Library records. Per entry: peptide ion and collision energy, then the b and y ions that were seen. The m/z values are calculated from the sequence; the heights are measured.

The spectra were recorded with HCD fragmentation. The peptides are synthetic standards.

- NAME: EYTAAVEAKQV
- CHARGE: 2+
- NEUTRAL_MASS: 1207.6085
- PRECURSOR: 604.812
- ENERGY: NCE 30
# m/e	Abund	assignment
1091.537	10	b(10)
963.478	7	b(9)
916.510	78	y(9)
835.383	6	b(8)
815.462	58	y(8)
744.425	100	y(7)
673.388	93	y(6)
635.304	13	b(6)
574.320	88	y(5)
536.235	24	b(5)
465.198	13	b(4)
445.277	73	y(4)
394.161	37	b(3)
374.240	60	y(3)
293.113	72	b(2)
246.145	45	y(2)
118.086	22	y(1)
END

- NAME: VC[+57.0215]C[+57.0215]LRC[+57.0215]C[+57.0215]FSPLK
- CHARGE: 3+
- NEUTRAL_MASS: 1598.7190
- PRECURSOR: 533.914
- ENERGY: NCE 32
# m/e	Abund	assignment
1243.484	1	b(9)
911.411	2	y(7)
750.833	100	y(11)²⁺
670.817	65	y(10)²⁺
622.246	1	b(9)²⁺
590.802	12	y(9)²⁺
444.282	6	y(4)
420.137	1	b(3)
357.250	20	y(3)
260.197	3	y(2)
260.106	10	b(2)
147.113	18	y(1)
END

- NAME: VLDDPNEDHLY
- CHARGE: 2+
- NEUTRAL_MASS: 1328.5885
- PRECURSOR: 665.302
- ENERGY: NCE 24
# m/e	Abund	assignment
1230.527	6	y(10)
1117.443	66	y(9)
1035.438	2	b(9)
1002.416	15	y(8)
887.389	37	y(7)
790.337	2	y(6)
783.352	1	b(7)
676.294	2	y(5)
615.767	20	y(10)²⁺
574.765	11	b(10)²⁺
559.225	5	y(9)²⁺
547.251	5	y(4)
540.266	1	b(5)
518.223	4	b(9)²⁺
501.712	4	y(8)²⁺
444.198	15	y(7)²⁺
443.214	36	b(4)
432.224	4	y(3)
328.187	29	b(3)
295.165	4	y(2)
213.160	100	b(2)
182.081	3	y(1)
END

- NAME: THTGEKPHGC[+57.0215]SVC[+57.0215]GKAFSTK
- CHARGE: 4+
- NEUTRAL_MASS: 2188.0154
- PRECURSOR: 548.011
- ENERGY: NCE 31
# m/e	Abund	assignment
997.514	4	y(9)
898.445	18	y(8)
768.358	25	y(14)²⁺
754.822	4	b(14)²⁺
738.414	12	y(7)
726.311	6	b(13)²⁺
719.832	13	y(13)²⁺
681.644	4	b(19)³⁺
681.393	3	y(6)
654.321	5	b(6)
651.302	100	y(12)²⁺
650.977	91	y(18)³⁺
646.296	3	b(12)²⁺
617.294	23	y(17)³⁺
596.762	8	b(11)²⁺
555.273	6	y(15)³⁺
553.298	17	y(5)
512.575	7	y(14)³⁺
482.261	6	y(4)
480.224	4	y(13)³⁺
449.726	9	y(8)²⁺
340.162	12	b(3)
335.193	4	y(3)
248.160	6	y(2)
239.114	76	b(2)
147.113	13	y(1)
END

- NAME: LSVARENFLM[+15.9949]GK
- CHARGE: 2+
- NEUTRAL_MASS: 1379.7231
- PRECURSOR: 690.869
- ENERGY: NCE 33
# m/e	Abund	assignment
1267.646	3	y(11)
1234.625	10	b(11)
1180.614	5	y(10)
1177.603	25	b(10)
1081.546	8	y(9)
1030.568	96	b(9)
1010.509	3	y(8)
917.484	78	b(8)
854.408	4	y(7)
770.416	28	b(7)
725.365	6	y(6)
656.373	11	b(6)
634.327	17	y(11)²⁺
611.322	6	y(5)
590.811	9	y(10)²⁺
589.305	3	b(10)²⁺
527.330	10	b(5)
515.788	5	b(9)²⁺
464.254	14	y(4)
459.246	13	b(8)²⁺
385.711	5	b(7)²⁺
351.170	57	y(3)
300.192	3	b(3)
204.134	100	y(2)
201.123	19	b(2)
147.113	32	y(1)
END